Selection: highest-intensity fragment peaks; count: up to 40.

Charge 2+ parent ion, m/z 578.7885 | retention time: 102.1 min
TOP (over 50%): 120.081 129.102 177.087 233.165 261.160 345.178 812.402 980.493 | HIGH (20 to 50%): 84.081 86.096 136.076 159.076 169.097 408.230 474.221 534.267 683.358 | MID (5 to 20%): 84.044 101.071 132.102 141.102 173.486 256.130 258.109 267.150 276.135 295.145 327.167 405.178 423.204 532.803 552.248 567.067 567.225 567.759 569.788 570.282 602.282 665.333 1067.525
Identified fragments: 177.087 y2+, 345.178 y4+, 474.221 y5+, 602.282 y6+, 261.160 b2+, 408.230 b3+, 683.358 b5+, 812.402 b6+, 980.493 b8+, 1067.525 b9+, 159.076 y2-H2O+, 327.167 y4-H2O+, 233.165 a2+, 569.788 precursor-H2O++, 570.282 precursor-NH3++, 141.102 internal PA-CO, 169.097 internal PA, 256.130 internal PAS, 258.109 internal QE, 267.150 internal FF-CO, 276.135 internal FQ, 295.145 internal FF, 405.178 internal FQE, 423.204 internal FFQ, 552.248 internal FFQE, 84.044 imm. E-H2O, 86.096 imm. L/I, 101.071 imm. Q, 120.081 imm. F
Candidates, best first:
- FLFFQEPASA: 99%
Matched intensity: 81%
Cleavages seen: 7 of 9
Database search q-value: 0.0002
Organism: Homo sapiens
Precursor neutral mass: 1155.562 Da

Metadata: The sample derives from Homo sapiens. The sample: run type: fraction series; strain: SK-N-MC expressing HLA-A*02:01; material: cells; health: Ewing sarcoma; treatment: interferon gamma; dose: 100 IU/mL; time: 24 h; extract: HLA class I peptides (bb7.2 immunoprecipitation); fraction: 4. These are peptides measured without any protease digest. Run on Orbitrap Fusion, fragmented with HCD.